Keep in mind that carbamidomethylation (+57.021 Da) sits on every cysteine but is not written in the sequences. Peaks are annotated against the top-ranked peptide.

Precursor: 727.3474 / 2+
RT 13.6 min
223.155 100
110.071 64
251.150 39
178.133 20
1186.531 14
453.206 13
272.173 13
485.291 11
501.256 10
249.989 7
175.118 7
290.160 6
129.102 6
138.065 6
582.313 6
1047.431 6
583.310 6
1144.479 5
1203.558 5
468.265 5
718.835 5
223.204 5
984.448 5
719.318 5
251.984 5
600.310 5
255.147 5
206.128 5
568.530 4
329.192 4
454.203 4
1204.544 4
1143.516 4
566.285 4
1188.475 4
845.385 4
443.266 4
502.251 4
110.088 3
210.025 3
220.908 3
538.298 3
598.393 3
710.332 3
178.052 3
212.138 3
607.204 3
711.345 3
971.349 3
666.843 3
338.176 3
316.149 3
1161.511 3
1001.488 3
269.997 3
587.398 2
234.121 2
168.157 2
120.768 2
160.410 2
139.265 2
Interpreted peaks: 175.12 = y1, 272.17 = y2, 485.29 = y4, 1001.49 = y8, 501.26 = y8++, 1203.56 = y10, 251.15 = b2, 338.18 = b3, 453.21 = b4, 566.29 = b5, 255.15 = y2-NH3, 468.27 = y4-NH3, 582.31 = y5-NH3, 711.35 = y6-NH3, 984.45 = y8-NH3, 1186.53 = y10-NH3, 223.16 = a2, 538.30 = a5, 718.84 = p-NH3++, 316.15 = int. ISD, 110.07 = Imm-H, 454.20 = b4 iso1, 1204.54 = y10 iso1
Candidate peptides:
#1 HISDICENGRPR, 90%
PTMs: only the fixed ones; Formula: C58H96N22O20S; Precursor mass error: -6.2 ppm; Explained intensity: 67%; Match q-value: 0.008; Precursor neutral mass: 1452.680 Da; Residues whose order the peaks leave open: H1-I2, C6-N8, G9-R10

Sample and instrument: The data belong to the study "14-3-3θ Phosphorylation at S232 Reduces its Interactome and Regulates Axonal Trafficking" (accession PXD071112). The sample was obtained from Mus musculus. Experimental condition: material: cerebral cortex; genotype: Cre control; sex: male; time: 3 months of age; extract: anti-14-3-3θ immunoprecipitation. Digest: trypsin. Tandem mass spectra were obtained on LTQ Orbitrap Velos by means of HCD fragmentation.